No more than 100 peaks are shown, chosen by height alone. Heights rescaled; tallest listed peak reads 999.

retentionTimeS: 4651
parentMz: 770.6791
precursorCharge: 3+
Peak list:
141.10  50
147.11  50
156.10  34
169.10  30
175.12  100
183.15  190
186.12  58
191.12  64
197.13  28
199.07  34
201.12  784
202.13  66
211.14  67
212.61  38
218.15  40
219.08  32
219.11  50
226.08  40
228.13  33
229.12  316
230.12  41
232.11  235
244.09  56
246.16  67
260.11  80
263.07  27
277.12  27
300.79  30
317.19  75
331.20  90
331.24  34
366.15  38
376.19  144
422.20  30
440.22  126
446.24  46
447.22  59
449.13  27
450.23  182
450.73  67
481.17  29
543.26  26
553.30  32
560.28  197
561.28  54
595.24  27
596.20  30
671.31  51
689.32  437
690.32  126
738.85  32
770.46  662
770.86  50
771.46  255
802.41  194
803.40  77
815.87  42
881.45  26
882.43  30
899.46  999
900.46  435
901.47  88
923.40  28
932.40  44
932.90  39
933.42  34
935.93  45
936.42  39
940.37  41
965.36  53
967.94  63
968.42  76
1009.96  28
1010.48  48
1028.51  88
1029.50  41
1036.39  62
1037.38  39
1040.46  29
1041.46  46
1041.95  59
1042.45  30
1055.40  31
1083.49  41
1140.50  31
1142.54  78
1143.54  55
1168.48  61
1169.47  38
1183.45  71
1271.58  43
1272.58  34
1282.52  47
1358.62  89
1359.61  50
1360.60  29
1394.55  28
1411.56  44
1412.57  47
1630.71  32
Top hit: DIFAM[+15.9949]DDKSENEPIENEAAR, probability 99%
Elemental formula: C95H148N26O39S
Monoisotopic mass: 2309.0118 Da
Precursor error: +1.6 ppm
Explained intensity: 70%
Bonds covered: 15 of 19
Protein: Succinate--CoA ligase [GDP-forming] subunit beta, mitochondrial (Suclg2, A0A8I6AHY6)
Protein positions: 282-301
Residues whose order the peaks leave open: D1-I2, M5-K8
Fragment annotation: y1 at 175.12, internal PI-28 at 183.15, internal FA-28 at 191.12, a2 at 201.12, a2+i at 202.13, internal PI at 211.14, internal AM[+15.9949] at 219.08, internal FA at 219.11, internal EN-18 at 226.08, b2 at 229.12, b2+i at 230.12, internal EN at 244.09, y2 at 246.16, internal M[+15.9949]D at 263.07, y3 at 317.19, internal FAM[+15.9949] at 366.15, b3 at 376.19, y4 at 446.24, b4 at 447.22, internal AM[+15.9949]DD at 449.13, y8^2 at 450.23, y8^2+i at 450.73, internal FAM[+15.9949]D at 481.17, y5-17 at 543.26, y5 at 560.28, y5+i at 561.28, y6-18 at 671.31, y6 at 689.32, y6+i at 690.32, y7 at 802.41, y7+i at 803.40, y8-18 at 881.45, y8-17 at 882.43, y8 at 899.46, y8+i at 900.46, y8+2i at 901.47, y16-18^2 at 923.40, y16^2 at 932.40, y16^2+i at 932.90, y17-64^2 at 935.93, y17-64^2+i at 936.42, y17^2 at 967.94, y9-18 at 1010.48, y9 at 1028.51, y18^2 at 1041.46, y18^2+i at 1041.95, y10 at 1142.54, y10+i at 1143.54, b10 at 1168.48, b10+i at 1169.47, y11 at 1271.58, y11+i at 1272.58, b11 at 1282.52, y12 at 1358.62, y12+i at 1359.61, y12+2i at 1360.60, b12-17 at 1394.55, b12 at 1411.56, b12+i at 1412.57

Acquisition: The sample was obtained from Rattus norvegicus. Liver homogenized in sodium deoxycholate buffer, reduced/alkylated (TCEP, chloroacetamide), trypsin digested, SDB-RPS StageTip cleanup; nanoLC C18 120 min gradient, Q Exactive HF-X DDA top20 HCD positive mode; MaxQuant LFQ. Experimental condition: strain: Sprague-Dawley; material: liver; treatment: none (standard diet alone); dose: 0 mg/kg body weight; medium: standard diet; time: 12 weeks. Protease for the digest: trypsin. Fragmentation was carried out by HCD.